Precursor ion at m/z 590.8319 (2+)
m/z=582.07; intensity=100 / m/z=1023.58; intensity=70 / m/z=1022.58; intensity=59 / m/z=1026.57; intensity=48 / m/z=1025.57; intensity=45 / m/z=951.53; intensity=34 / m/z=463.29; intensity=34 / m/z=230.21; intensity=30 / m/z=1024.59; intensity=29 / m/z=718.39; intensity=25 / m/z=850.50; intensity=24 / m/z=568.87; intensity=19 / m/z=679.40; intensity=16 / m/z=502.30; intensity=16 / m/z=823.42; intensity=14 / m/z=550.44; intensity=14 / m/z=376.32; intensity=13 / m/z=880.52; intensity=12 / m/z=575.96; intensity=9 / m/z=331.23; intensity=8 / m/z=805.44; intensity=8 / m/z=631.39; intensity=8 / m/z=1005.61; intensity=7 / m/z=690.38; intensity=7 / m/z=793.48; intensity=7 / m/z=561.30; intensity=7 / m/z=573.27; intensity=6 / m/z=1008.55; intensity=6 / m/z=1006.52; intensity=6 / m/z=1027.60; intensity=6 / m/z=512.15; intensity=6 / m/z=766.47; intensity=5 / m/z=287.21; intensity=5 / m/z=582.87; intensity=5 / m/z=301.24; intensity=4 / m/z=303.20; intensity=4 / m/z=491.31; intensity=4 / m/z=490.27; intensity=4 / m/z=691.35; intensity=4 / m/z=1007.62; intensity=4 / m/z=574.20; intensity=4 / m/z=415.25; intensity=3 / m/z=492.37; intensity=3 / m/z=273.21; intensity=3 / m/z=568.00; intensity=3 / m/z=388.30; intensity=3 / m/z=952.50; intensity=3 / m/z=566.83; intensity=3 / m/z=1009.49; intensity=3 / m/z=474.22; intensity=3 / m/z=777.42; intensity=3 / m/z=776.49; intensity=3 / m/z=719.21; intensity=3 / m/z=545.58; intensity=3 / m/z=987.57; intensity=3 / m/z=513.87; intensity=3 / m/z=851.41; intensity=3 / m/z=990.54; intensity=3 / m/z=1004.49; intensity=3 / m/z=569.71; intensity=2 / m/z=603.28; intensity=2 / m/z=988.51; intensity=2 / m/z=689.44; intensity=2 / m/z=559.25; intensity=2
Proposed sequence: (+229.16)-ANSESSK(+229.16), probability 0.55 or (+229.16)-TGNSESK(+229.16), probability 0.40
More than one sequence is compatible with the scan.
Observed mass: 1179.649 Da
Assigned peaks, assuming the first: 376.32 y1; 463.29 y2; 550.44 y3; 679.40 y4; 766.47 y5; 880.52 y6; 301.24 b1; 415.25 b2; 502.30 b3; 631.39 b4; 718.39 b5; 805.44 b6; 331.23 y4-H2O^2; 273.21 a1; 690.38 a5; 777.42 a6; 582.07 prec-H2O^2; 719.21 b5 M+1

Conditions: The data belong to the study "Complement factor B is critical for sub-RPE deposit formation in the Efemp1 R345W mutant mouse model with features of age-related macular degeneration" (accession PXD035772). The sample was obtained from Mus musculus. The protease here was trypsin. Instrument and fragmentation method: Orbitrap Fusion Lumos, CID. Fragment tolerance: 0.5 m/z.